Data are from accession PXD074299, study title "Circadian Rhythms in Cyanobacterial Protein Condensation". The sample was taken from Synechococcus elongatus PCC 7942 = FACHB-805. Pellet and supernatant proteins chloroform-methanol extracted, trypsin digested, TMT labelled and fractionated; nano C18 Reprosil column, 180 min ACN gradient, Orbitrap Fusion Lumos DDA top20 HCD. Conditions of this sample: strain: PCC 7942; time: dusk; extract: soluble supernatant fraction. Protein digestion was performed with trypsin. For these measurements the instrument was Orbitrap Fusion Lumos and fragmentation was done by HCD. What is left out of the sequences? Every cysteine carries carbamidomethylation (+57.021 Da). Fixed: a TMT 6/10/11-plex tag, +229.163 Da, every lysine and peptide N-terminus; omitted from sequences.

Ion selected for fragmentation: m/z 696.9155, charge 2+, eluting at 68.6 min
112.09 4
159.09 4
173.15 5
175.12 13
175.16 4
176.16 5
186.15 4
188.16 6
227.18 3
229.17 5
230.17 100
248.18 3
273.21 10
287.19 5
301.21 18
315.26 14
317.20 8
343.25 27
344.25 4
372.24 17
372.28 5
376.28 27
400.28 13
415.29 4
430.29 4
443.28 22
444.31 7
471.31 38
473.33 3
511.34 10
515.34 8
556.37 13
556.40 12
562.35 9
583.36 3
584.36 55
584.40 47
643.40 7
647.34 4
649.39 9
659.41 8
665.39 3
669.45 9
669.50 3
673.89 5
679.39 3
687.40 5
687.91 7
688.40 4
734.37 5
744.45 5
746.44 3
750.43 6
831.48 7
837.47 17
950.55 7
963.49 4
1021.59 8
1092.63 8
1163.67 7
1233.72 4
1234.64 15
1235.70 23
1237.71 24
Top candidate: AAAISTSWK - 99%
Calculated monoisotopic mass: 1391.8178 Da; Intensity explained: 41%; Protein match: Elongation factor G (fusA, Q31PV4)
Peak labels:
- 159.09: immonium W
- 230.17: tag ion
- 273.21: a1
- 301.21: b1
- 344.25: a2
- 372.24: b2
- 376.28: y1
- 415.29: a3
- 443.28: b3
- 556.37: b4
- 562.35: y2
- 643.40: b5
- 649.39: y3
- 687.91: p-H2O^2
- 744.45: b6
- 750.43: y4
- 831.48: b7
- 837.47: y5
- 950.55: y6
- 1021.59: y7
- 1092.63: y8